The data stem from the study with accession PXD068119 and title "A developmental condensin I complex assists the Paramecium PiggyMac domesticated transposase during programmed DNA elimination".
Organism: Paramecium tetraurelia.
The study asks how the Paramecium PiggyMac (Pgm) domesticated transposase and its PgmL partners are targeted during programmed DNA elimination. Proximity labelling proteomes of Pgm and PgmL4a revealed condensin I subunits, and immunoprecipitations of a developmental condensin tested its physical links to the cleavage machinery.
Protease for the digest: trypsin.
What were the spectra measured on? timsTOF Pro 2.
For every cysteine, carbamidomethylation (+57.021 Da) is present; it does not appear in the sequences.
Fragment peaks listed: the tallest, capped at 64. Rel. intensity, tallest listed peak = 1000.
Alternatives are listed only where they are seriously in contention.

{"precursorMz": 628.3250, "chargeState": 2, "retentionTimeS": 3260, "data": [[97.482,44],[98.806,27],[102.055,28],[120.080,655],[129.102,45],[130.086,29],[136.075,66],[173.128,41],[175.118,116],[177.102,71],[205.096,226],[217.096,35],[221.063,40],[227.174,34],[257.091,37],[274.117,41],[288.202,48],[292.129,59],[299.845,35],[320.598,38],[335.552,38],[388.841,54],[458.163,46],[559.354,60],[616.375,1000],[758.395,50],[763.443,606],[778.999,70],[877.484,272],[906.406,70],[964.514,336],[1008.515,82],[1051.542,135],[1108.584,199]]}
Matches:
1. FGSSNFGSAILR	confident, 99%
Formula: C56H86N16O17; Monoisotopic mass: 1254.6357 Da; Precursor mass error: -0.2 ppm; Backbone bonds with an ion: 8 of 11; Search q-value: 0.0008; Protein: Chromosome undetermined scaffold_95, whole genome shotgun sequence (KdC3, Q3SE04); Protein positions: 110-121; Taxon: Paramecium tetraurelia; Neutral mass: 1254.635 Da
Peak annotations: y1 175.12, y2 288.20, y5 559.35, y6 616.38, y7 763.44, y8 877.48, y9 964.51, y10 1051.54, b2 205.10, b3 292.13, b3-H2O 274.12, a2 177.10, internal-IL 227.17, immonium F 120.08